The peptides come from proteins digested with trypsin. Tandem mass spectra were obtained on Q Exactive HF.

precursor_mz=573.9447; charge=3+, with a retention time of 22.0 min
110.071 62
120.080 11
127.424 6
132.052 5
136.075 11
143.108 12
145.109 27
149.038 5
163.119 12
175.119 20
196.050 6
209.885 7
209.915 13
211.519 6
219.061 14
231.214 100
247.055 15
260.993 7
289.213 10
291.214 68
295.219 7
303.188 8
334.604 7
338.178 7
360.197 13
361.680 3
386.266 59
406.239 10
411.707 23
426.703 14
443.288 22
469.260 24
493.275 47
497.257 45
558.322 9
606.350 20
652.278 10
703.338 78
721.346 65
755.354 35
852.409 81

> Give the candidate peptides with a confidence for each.
(+144.10)-SQHHSFPC(+45.99)ISDK(+144.10) - very strong

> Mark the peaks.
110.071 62 imm H
120.080 11 imm F
127.424 6 ?
132.052 5 ?
136.075 11 ?
143.108 12 ?
145.109 27 intact tag
149.038 5 ?
163.119 12 ?
175.119 20 ?
196.050 6 ?
209.885 7 ?
209.915 13 ?
211.519 6 ?
219.061 14 PC(+45.99)-CO internal
231.214 100 ?
247.055 15 PC(+45.99) internal
260.993 7 ?
289.213 10 ?
291.214 68 y1
295.219 7 ?
303.188 8 ?
334.604 7 ?
338.178 7 ?
360.197 13 b2
361.680 3 ?
386.266 59 ?
406.239 10 y2
411.707 23 ?
426.703 14 y6^2
443.288 22 ?
469.260 24 a3
493.275 47 y3
497.257 45 b3
558.322 9 ?
606.350 20 y4
652.278 10 ?
703.338 78 b5-H2O
721.346 65 b5
755.354 35 y5
852.409 81 y6

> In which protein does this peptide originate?
Knottins-like domain-containing protein (TRITD_5Bv1G174690, A0A9R0XEE3, Triticum turgidum), residues 93 to 104; number of other genes with the same peptide: 1.

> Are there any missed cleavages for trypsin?
No missed cleavages.

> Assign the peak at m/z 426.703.
m/z 426.703 is y6^2: the last 6 residues (PCISDK), charge 2+.